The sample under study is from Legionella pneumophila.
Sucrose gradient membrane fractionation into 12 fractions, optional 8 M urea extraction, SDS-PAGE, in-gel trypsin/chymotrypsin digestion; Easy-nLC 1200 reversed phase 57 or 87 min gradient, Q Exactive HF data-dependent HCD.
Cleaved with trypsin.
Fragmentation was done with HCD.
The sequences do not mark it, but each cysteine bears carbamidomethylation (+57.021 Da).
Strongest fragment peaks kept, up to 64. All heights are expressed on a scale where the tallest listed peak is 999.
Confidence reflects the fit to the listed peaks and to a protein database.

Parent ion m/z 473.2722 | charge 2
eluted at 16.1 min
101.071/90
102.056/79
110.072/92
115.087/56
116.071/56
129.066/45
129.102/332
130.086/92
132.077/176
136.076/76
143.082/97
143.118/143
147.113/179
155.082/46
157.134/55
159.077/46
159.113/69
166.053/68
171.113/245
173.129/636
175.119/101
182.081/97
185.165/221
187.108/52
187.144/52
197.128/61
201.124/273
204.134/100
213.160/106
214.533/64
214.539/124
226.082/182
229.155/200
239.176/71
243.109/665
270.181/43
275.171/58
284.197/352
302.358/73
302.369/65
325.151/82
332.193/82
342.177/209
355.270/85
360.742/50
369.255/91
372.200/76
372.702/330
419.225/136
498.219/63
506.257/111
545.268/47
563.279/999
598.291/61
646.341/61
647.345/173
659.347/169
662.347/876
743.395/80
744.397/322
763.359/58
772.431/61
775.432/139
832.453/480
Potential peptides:
1. IGIVGSSGAGK | 0.99
PTMs: none
Elemental formula: C40H72N12O14
Monoisotopic mass: 944.5291 Da
Precursor error: +0.8 ppm
Share of listed intensity explained: 43%
Bond coverage: 10 of 10
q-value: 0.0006
Peak annotations: 147.113 = y1, 204.134 = y2, 275.171 = y3, 332.193 = y4, 419.225 = y5, 506.257 = y6, 563.279 = y7, 662.347 = y8, 775.432 = y9, 832.453 = y10, 171.113 = b2, 284.197 = b3, 129.102 = y1-H2O, 130.086 = y1-NH3, 187.108 = y2-NH3, 545.268 = y7-H2O, 143.118 = a2, 270.181 = internal GIV